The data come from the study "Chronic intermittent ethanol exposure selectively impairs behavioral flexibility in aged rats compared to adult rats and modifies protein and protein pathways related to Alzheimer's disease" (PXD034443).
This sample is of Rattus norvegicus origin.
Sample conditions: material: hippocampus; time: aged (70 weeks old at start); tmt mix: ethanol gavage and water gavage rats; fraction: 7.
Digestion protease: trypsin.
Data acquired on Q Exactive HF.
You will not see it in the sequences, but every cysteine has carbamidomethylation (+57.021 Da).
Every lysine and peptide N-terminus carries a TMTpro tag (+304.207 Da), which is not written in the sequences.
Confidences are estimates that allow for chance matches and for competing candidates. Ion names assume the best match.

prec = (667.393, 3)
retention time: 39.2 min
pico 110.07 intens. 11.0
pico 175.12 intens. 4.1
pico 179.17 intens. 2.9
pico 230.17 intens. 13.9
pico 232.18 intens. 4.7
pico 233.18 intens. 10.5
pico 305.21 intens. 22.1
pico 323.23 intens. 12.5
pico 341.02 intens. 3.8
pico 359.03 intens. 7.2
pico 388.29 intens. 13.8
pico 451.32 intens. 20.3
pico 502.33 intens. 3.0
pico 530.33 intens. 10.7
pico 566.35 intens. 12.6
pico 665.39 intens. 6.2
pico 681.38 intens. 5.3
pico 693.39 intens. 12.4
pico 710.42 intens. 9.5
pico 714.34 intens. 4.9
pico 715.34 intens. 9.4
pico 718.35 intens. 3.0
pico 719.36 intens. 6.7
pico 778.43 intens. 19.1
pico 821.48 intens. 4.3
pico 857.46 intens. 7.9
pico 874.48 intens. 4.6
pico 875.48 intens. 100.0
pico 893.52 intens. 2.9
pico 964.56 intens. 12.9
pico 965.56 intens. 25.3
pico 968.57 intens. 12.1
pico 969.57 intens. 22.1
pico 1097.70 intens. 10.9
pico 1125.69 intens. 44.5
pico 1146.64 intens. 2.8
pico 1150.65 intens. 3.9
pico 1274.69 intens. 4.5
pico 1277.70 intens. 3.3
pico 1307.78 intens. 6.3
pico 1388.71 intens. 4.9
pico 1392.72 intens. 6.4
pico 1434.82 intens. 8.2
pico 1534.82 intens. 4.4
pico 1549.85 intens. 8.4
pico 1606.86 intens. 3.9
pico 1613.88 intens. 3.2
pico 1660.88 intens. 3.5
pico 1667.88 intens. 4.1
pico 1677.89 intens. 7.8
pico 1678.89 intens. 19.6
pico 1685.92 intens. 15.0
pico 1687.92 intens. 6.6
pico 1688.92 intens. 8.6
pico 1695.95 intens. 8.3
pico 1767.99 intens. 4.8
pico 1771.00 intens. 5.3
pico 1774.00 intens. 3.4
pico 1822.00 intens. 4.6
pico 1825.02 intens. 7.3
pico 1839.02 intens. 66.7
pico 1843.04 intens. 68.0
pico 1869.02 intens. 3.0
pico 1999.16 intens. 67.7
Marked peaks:
mz,ion
451.32,y1 +K
566.35,y2 +D
681.38,y3 +D
778.43,y4 +P
875.48,y5 +P
1307.78,y6 +K
530.33,b2 +PQ
693.39,b3 +Y
1125.69,b4 +K
1434.82,b7 +PPD
1549.85,b8 +D
502.33,a2
665.39,a3
1097.70,a4
821.48,int. QYKP
305.21,tag ion
Assignment: PQYKPPDDK - 0.99
Cleavages seen: 7 of 8
Taxon: Rattus norvegicus
Residues whose order the peaks leave open: P1-Q2